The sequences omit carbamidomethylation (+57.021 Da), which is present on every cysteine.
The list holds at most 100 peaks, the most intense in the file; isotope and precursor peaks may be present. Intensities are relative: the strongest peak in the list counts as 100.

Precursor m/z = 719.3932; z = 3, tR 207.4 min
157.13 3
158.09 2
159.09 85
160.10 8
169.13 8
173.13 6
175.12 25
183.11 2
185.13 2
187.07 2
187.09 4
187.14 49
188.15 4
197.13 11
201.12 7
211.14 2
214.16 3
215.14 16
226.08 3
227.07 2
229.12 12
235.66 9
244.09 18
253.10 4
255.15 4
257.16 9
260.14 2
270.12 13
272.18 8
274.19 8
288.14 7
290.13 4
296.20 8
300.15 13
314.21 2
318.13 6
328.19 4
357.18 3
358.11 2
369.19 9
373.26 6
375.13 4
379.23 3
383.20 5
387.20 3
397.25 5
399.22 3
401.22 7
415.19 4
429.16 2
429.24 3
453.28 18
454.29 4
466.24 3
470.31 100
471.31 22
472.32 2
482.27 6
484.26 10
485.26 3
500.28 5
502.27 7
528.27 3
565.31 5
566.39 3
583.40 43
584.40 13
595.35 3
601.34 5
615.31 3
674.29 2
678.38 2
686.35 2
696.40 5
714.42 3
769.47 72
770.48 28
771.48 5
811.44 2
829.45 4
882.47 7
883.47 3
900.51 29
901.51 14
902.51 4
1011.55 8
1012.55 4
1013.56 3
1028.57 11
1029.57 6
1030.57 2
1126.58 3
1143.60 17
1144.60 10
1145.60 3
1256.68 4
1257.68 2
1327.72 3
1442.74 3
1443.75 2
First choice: TLWTVLDAIDQMWLPVVR
Certainty: near certain, 99%
PTMs: none | Elemental formula: C101H158N24O26S | Matched intensity: 84% | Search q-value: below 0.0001 | Species: Felis catus | Neutral mass: 2155.158 Da | Order not fixed by the main ion series: T1-L2, A8-I9, W13-L14
Interpreted peaks: [(157.13, "int(AI-CO)"), (158.09, "y1-NH3"), (159.09, "immonium W"), (160.10, "immonium W isotope"), (173.13, "int(TV-CO)"), (175.12, "y1"), (183.11, "int(TV-H2O)"), (185.13, "int(AI)"), (187.07, "int(DA)"), (187.14, "a2"), (188.15, "a2 isotope"), (197.13, "b2-H2O"), (201.12, "int(TV)"), (211.14, "int(LP)"), (215.14, "b2"), (229.12, "int(LD)"), (235.66, "y4^2+"), (244.09, "int(DQ)"), (257.16, "y2-NH3"), (260.14, "int(WT-CO)"), (270.12, "int(WT-H2O)"), (274.19, "y2"), (288.14, "int(WT)"), (290.13, "int(MW-CO)"), (296.20, "int(PVV)"), (300.15, "int(LDA)"), (314.21, "int(TVL)"), (318.13, "int(MW)"), (328.19, "int(VLD)"), (357.18, "int(IDQ)"), (369.19, "int(WTV-H2O)"), (373.26, "y3"), (375.13, "int(DQM)"), (387.20, "int(WTV)"), (399.22, "int(VLDA)"), (401.22, "b3"), (415.19, "int(DAID)"), (429.24, "int(TVLD)"), (453.28, "y4-NH3"), (454.29, "y4-NH3 isotope"), (470.31, "y4"), (471.31, "y4 isotope"), (484.26, "b4-H2O"), (485.26, "b4-H2O isotope"), (502.27, "b4"), (528.27, "int(MWLP)"), (601.34, "b5"), (696.40, "b6-H2O"), (714.42, "b6"), (769.47, "y6"), (770.48, "y6 isotope"), (771.48, "y6 2nd isotope"), (811.44, "b7-H2O"), (829.45, "b7"), (882.47, "b8-H2O"), (883.47, "b8-H2O isotope"), (900.51, "y7"), (901.51, "y7 isotope"), (902.51, "y7 2nd isotope"), (1011.55, "y8-NH3"), (1012.55, "y8-NH3 isotope"), (1013.56, "b9"), (1028.57, "y8"), (1029.57, "y8 isotope"), (1030.57, "y8 2nd isotope"), (1126.58, "y9-NH3"), (1143.60, "y9"), (1144.60, "y9 isotope"), (1145.60, "y9 2nd isotope"), (1327.72, "y11"), (1442.74, "y12"), (1443.75, "y12 isotope")]

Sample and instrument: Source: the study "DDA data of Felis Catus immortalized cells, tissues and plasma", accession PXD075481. Origin (species): Felis catus. Conditions of this sample: material: brain tissue; health: healthy. The sample was digested using trypsin. Peptides were fragmented with HCD and the spectra were recorded on Q Exactive HF.